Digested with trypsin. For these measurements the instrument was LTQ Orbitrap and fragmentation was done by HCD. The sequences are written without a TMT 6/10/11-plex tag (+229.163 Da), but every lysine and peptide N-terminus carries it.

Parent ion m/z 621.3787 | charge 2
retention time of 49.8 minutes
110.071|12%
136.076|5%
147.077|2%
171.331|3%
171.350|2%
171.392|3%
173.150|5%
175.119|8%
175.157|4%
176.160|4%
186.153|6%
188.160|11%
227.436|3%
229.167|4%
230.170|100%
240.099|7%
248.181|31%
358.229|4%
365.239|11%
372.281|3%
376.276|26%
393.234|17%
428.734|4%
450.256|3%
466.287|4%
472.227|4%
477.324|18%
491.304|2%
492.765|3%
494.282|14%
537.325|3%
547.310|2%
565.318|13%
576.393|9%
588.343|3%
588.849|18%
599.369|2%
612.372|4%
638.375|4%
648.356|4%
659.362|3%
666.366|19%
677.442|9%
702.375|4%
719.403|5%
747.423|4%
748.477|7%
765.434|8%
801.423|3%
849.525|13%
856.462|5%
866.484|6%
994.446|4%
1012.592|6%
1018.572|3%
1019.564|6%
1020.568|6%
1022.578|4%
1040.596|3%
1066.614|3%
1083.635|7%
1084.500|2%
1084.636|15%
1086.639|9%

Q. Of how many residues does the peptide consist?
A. Peptide length = 7 residues.

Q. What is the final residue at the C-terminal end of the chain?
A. Lysine, i.e. K.

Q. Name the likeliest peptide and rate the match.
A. YTATVTK, 99%

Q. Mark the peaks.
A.
376.276	y1
477.324	y2
576.393	y3
677.442	y4
748.477	y5
849.525	y6
393.234	b1
494.282	b2
565.318	b3
666.366	b4
765.434	b5
866.484	b6
547.310	b3-H2O
648.356	b4-H2O
747.423	b5-H2O
365.239	a1
466.287	a2
537.325	a3
638.375	a4
612.372	parent-H2O 2+
136.076	Imm-Y
230.170	cleaved tag

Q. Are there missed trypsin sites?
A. Zero.

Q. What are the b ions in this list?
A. b1, b2, b3, b4, b5 and b6.

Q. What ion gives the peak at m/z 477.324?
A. m/z 477.324: y2, the last 2 residues (TK), charge 1+.

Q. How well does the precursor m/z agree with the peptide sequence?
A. The calculated value is m/z 621.3789, and the resulting error is -0.4 ppm.